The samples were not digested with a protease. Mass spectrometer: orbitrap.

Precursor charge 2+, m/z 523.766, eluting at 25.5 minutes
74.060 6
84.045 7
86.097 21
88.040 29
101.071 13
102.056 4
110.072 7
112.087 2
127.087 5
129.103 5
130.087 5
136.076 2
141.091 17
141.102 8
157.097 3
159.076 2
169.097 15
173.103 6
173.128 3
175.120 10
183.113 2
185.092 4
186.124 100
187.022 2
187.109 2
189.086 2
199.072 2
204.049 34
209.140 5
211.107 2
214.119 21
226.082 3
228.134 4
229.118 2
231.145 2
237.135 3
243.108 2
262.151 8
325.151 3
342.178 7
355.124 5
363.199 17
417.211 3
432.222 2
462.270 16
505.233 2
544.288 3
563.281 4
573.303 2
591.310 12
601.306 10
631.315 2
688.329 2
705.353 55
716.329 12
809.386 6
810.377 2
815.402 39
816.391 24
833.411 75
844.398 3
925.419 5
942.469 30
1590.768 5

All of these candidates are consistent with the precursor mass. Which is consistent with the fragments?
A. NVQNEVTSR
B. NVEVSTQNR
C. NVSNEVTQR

A, which is NVQNEVTSR. b and y ions matched to peaks: 10 for A, 4 for B and 4 for C.

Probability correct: 99%
Explained peaks: immonium T 74.060 | immonium E-H2O 84.045 | immonium Q 101.071 | immonium E 102.056 | immonium R-NH3 112.087 | y(1) 175.120 | a(2) 186.124 | internal TS 189.086 | internal EV-H2O 211.107 | b(2) 214.119 | internal VQ 228.134 | internal EV 229.118 | internal QN 243.108 | y(2) 262.151 | b(3)-NH3 325.151 | b(3) 342.178 | y(3) 363.199 | y(7)²⁺ 417.211 | y(4) 462.270 | y(5)-H2O 573.303 | y(5) 591.310 | y(6)-NH3 688.329 | y(6) 705.353 | y(7)-H2O 815.402 | y(7)-NH3 816.391 | y(7) 833.411